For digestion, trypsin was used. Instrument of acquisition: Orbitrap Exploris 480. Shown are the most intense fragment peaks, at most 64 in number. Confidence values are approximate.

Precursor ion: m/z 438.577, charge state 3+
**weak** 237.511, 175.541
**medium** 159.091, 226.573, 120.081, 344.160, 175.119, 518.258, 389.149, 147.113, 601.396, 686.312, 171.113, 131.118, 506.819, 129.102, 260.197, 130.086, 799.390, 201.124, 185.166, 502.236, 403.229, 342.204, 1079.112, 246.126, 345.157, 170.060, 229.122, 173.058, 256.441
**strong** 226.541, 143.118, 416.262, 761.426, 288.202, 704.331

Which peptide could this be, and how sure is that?
DGELRDLVGLAR
Confidence: almost certain, 99%
Lower-ranked matches: n/a

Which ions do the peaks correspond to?
416.262  y4
175.119  y1
686.312  b6
506.819  y9(2+)
799.390  b7
173.058  b2

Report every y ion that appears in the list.
y1, y4 and y9.

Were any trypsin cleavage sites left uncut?
Yes: after R5 (1 in all).

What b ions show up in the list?
b2, b6 and b7.